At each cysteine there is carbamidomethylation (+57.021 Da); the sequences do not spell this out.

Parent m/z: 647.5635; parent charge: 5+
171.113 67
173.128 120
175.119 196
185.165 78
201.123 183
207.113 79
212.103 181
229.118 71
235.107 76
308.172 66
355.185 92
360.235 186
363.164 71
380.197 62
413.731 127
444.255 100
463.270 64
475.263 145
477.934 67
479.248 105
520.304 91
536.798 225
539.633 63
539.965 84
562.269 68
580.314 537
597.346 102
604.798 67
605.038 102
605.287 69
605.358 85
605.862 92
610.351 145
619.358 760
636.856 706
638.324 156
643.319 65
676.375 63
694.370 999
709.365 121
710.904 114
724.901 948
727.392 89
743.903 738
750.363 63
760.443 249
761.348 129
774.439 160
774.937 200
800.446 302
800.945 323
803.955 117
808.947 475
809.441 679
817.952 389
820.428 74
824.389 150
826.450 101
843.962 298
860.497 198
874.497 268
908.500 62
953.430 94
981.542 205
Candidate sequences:
1. GRLEGSAIRVPTPNVSLVDLSFVPERPATR (high)
Chemical formula: C142H237N43O43
Theoretical neutral mass: 3232.7680 Da
Bonds covered: 13 of 29
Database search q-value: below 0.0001
Organism: Ruegeria pomeroyi
Marked peaks:
171.113 67 unassigned
173.128 120 int. SL-CO
175.119 196 y1
185.165 78 unassigned
201.123 183 int. SL
207.113 79 int. SF-CO
212.103 181 int. PN
229.118 71 int. DL
235.107 76 int. SF
308.172 66 unassigned
355.185 92 unassigned
360.235 186 unassigned
363.164 71 unassigned
380.197 62 unassigned
413.731 127 y7++
444.255 100 y4
463.270 64 unassigned
475.263 145 unassigned
477.934 67 unassigned
479.248 105 unassigned
520.304 91 b10++
536.798 225 y9++
539.633 63 unassigned
539.965 84 unassigned
562.269 68 unassigned
580.314 537 y10++
597.346 102 unassigned
604.798 67 unassigned
605.038 102 unassigned
605.287 69 unassigned
605.358 85 unassigned
605.862 92 unassigned
610.351 145 b12-H2O++
619.358 760 b12++
636.856 706 y11++
638.324 156 unassigned
643.319 65 unassigned
676.375 63 unassigned
694.370 999 y12++
709.365 121 unassigned
710.904 114 unassigned
724.901 948 b14++
727.392 89 unassigned
743.903 738 y13++
750.363 63 unassigned
760.443 249 unassigned
761.348 129 unassigned
774.439 160 b15++
774.937 200 b15++ iso1
800.446 302 y14++
800.945 323 y14++ iso1
803.955 117 unassigned
808.947 475 b16-H2O++
809.441 679 unassigned
817.952 389 b16++
820.428 74 unassigned
824.389 150 unassigned
826.450 101 y7
843.962 298 y15++
860.497 198 unassigned
874.497 268 b17++
908.500 62 y8-NH3
953.430 94 unassigned
981.542 205 b19++
Probable second peptide in the scan: IGHGQVIDHMFLDGLEDAYDKGR/4 at m/z 647.32, with 171.113 = b2, 308.172 = b3, 360.235 = y3, 475.263 = y4, 638.324 = y5, 709.365 = y6, 820.428 = b8, 824.389 = y7, 953.430 = y8

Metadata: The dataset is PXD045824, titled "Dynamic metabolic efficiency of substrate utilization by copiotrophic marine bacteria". The study's record names Alteromonas macleodii and Ruegeria pomeroyi DSS-3. Experimental condition: strain: DSS-3; material: cells; medium: glucose + acetate. The protease used was trypsin. Data acquired on Orbitrap Fusion.